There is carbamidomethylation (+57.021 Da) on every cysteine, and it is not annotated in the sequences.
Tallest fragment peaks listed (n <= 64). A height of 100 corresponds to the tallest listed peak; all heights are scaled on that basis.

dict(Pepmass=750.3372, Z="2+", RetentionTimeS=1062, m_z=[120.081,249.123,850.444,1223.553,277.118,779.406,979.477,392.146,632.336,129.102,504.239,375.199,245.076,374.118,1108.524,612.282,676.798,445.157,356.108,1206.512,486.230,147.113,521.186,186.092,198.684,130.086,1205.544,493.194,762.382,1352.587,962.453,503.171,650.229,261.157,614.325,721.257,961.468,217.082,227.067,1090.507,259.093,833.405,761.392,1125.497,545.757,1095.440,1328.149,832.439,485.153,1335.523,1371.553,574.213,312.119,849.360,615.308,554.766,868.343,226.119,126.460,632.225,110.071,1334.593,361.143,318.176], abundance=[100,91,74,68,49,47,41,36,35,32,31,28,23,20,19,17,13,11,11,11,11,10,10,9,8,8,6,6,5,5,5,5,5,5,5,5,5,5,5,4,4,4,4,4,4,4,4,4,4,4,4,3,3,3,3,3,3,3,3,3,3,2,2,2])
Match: FEDEEAFKEGGNK, 99%
PTMs: none
Chemical formula: C65H94N16O25
Organism: Sordaria macrospora
Annotation: Imm-F = 120.081 | y1-H2O = 129.102 | y1-NH3 = 130.086 | y1 = 147.113 | int ED-CO = 217.082 | int ED-H2O = 227.067 | int ED = 245.076 | a2 = 249.123 | int EE = 259.093 | y2 = 261.157 | b2 = 277.118 | y3 = 318.176 | int EDE-H2O = 356.108 | int EDE = 374.118 | y4 = 375.199 | b3 = 392.146 | int DEEA = 445.157 | y5-H2O = 486.230 | a4 = 493.194 | b4-H2O = 503.171 | y5 = 504.239 | b4 = 521.186 | y10-H2O++ = 545.757 | y10++ = 554.766 | y11++ = 612.282 | y6-H2O = 614.325 | y6-NH3 = 615.308 | b5-H2O = 632.225 | y6 = 632.336 | b5 = 650.229 | y12++ = 676.798 | b6 = 721.257 | y7-H2O = 761.392 | y7-NH3 = 762.382 | y7 = 779.406 | y8-H2O = 832.439 | y8-NH3 = 833.405 | y8 = 850.444 | b7 = 868.343 | y9-H2O = 961.468 | y9-NH3 = 962.453 | y9 = 979.477 | y10-H2O = 1090.507 | y10 = 1108.524 | y11-H2O = 1205.544 | y11-NH3 = 1206.512 | y11 = 1223.553 | y12-H2O = 1334.593 | b12-H2O = 1335.523 | y12 = 1352.587

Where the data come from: Sample origin: Sordaria macrospora. The sample: strain: R19027 (wild type); genotype: wild type; genome: PRJNA391581; material: mycelium; time: 7 days; medium: BMM liquid medium; method: trypsin digestion, pH 8. The protein sample was treated with trypsin for digestion.